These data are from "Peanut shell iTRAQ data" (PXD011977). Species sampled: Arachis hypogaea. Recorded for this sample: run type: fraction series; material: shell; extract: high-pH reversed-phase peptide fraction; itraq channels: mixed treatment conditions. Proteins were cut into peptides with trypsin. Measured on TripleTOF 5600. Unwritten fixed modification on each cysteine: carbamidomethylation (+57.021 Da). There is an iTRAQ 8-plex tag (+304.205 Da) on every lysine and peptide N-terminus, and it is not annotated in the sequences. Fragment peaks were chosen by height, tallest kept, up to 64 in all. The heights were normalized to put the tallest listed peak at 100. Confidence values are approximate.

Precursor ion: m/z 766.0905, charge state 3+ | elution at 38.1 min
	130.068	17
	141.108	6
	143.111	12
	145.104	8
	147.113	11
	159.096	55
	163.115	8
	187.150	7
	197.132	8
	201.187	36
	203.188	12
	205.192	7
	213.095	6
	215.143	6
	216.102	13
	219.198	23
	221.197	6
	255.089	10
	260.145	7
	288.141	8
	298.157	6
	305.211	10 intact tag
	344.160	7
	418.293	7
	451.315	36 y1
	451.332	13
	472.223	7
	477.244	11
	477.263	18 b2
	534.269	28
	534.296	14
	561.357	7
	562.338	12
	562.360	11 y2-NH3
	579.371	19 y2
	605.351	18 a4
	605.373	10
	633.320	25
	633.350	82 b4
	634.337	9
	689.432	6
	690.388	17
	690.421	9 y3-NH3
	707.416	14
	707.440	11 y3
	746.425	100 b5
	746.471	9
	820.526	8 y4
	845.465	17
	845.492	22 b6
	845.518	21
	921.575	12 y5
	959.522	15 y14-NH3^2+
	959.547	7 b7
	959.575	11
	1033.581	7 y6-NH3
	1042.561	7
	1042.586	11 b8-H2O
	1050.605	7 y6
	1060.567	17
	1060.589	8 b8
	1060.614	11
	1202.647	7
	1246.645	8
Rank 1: GDGVLVNTWETLQQK 0.99
Modifications: only the fixed ones
Calculated mass: 2295.2684 Da
Error: -8.2 ppm
Share of listed intensity explained: 42%
Bond coverage: 12 of 14
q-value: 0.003
Measured neutral mass: 2295.250 Da